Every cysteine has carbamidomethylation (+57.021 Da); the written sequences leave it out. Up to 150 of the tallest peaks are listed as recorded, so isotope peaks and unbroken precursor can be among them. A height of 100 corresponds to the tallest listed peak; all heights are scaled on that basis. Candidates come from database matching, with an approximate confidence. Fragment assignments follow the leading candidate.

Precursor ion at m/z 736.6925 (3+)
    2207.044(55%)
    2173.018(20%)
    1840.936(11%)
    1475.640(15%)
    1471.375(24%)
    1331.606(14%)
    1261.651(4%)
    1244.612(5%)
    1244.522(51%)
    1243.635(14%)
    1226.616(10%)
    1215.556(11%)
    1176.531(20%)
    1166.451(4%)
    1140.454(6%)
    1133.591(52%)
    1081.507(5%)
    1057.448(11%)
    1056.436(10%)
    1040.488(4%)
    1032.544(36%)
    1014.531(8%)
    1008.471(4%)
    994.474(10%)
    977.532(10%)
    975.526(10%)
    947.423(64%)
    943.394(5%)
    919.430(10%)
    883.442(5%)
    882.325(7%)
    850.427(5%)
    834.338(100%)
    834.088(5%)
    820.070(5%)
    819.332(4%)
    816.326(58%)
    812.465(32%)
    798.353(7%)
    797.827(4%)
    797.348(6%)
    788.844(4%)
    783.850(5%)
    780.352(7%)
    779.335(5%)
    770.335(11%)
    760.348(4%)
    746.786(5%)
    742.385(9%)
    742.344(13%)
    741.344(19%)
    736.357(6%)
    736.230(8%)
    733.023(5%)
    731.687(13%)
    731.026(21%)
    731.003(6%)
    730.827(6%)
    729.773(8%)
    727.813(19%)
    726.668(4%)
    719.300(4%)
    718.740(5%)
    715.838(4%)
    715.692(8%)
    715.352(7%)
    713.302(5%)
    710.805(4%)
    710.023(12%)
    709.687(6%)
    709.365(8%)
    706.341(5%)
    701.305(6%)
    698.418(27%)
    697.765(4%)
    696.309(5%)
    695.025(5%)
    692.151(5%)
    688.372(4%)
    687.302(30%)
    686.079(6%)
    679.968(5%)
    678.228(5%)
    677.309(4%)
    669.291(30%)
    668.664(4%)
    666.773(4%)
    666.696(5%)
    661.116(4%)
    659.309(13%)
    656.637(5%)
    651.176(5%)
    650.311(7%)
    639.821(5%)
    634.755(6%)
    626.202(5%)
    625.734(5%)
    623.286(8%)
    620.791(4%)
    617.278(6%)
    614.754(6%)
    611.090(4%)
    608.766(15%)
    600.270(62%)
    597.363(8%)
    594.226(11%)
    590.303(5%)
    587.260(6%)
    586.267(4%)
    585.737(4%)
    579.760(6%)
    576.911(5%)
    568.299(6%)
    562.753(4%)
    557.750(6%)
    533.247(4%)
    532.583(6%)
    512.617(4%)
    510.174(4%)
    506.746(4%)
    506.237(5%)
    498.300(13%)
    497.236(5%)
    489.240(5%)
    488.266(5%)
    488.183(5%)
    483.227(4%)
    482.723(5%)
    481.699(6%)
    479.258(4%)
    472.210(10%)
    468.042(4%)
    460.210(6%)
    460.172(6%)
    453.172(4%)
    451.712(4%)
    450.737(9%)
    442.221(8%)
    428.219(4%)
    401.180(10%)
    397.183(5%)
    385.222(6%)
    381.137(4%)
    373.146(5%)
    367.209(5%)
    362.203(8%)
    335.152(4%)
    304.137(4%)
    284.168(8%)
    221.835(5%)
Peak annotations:
m/z 284.168: y2
m/z 335.152: b6-H2O^2
m/z 367.209: y3-H2O
m/z 385.222: y3
m/z 401.180: b3
m/z 472.210: b4
m/z 479.258: y8-H2O^2
m/z 488.266: y8^2
m/z 498.300: y4
m/z 579.760: b10-H2O^2
m/z 597.363: y5
m/z 600.270: b5
m/z 608.766: b11-NH3^2
m/z 617.278: b11^2
m/z 659.309: a6
m/z 669.291: b6-H2O
m/z 687.302: b6
m/z 698.418: y6
m/z 731.026: precursor-NH3^3
m/z 770.335: b7-CH4SO
m/z 797.348: b14-H2O^2
m/z 797.827: b14-NH3^2
m/z 812.465: y7
m/z 816.326: b7-H2O
m/z 834.338: b7
m/z 919.430: a8
m/z 947.423: b8
m/z 975.526: y8
m/z 1014.531: y9-H2O
m/z 1032.544: y9
m/z 1133.591: y10
m/z 1176.531: b10
m/z 1215.556: b11-H2O
m/z 1243.635: y11-H2O
m/z 1244.612: y11-NH3
m/z 1261.651: y11
ID: RDEAQSM[Oxidation]IQTGYNTVLTHK
Probability: 0.99
Modified residues: oxidation on M7; Molecular formula: C92H150N28O33S; Monoisotopic mass: 2207.0641 Da; Precursor mass error: -3.8 ppm; Bonds covered: 15 of 18; Source protein: Complement C4 (c4, A0A6P6LD37); Neutral mass: 2207.056 Da

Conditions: The proteins were cleaved with trypsin. Spectrometer: timsTOF Pro.